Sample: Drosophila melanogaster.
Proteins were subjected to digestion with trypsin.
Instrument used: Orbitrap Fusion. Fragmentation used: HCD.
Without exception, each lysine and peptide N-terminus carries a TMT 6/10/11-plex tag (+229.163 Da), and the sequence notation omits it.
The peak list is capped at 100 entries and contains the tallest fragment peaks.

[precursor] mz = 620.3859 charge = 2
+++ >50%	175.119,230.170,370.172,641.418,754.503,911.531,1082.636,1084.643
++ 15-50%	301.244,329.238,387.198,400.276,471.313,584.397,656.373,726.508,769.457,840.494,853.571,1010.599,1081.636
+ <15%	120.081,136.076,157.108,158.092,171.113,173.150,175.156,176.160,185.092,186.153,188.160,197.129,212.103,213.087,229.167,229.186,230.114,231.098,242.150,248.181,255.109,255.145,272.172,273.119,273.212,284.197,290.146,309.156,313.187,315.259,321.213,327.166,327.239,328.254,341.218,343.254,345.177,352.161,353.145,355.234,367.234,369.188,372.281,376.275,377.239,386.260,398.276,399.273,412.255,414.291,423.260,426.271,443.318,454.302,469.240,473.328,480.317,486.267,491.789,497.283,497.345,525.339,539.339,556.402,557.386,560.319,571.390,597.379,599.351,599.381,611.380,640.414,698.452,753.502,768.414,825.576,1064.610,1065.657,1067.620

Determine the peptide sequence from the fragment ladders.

Precursor m/z 620.3859, charge 2+, neutral mass 1238.757 Da.

y ions, from the C-terminus, starting at water plus a proton (19.018):
y1 175.119: +156.101 = R
y2 290.146: +115.027 = D
y3 387.198: +97.052 = P
y4 486.267: +99.069 = V
y5 599.351: +113.084 = L/I
y6 656.373: +57.022 = G
y7 769.457: +113.084 = L/I
y8 840.494: +71.037 = A
y9 911.531: +71.037 = A
From the final y ion to the whole peptide (MH+): 328.23 = V with the terminal +229.16

The b-ion series, read from the N-terminus, with a start of 1.007 (one proton):
b1 329.238: +328.231 = V with the terminal +229.16
b2 400.276: +71.038 = A
b3 471.313: +71.037 = A
b4 584.397: +113.084 = L/I
b5 641.418: +57.021 = G
b6 754.503: +113.085 = L/I
b7 853.571: +99.068 = V
b9 1065.657: +212.086 = a gap that fits D + P (order open)
Step from the final b ion to the whole peptide (MH+ - H2O): 156.10 = R

Result: VAALGLVPDR, 1238.755 Da (calculated). The masses do not tell L from I, so that choice is not read from the ladders.

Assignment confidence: 99%
Peak labels: 157.108 [y1-H2O+]; 158.092 [y1-NH3+]; 171.113 [int(LG)]; 175.119 [y1+]; 185.092 [int(PD-CO)]; 197.129 [int(VP)]; 213.087 [int(PD)]; 230.170 [tag ion]; 242.150 [int(ALG)]; 273.119 [y2-NH3+]; 284.197 [int(LGL)]; 290.146 [y2+]; 301.244 [a1+]; 313.187 [int(AALG)]; 329.238 [b1+]; 355.234 [int(ALGL)]; 367.234 [int(GLVP)]; 369.188 [y3-H2O+]; 370.172 [y3-NH3+]; 372.281 [a2+]; 387.198 [y3+]; 400.276 [b2+]; 443.318 [a3+]; 469.240 [y4-NH3+]; 471.313 [b3+]; 486.267 [y4+]; 556.402 [a4+]; 584.397 [b4+]; 599.351 [y5+]; 611.380 [precursor-H2O++]; 641.418 [b5+]; 656.373 [y6+]; 726.508 [a6+]; 754.503 [b6+]; 769.457 [y7+]; 825.576 [a7+]; 840.494 [y8+]; 853.571 [b7+]; 911.531 [y9+]; 1065.657 [b9+]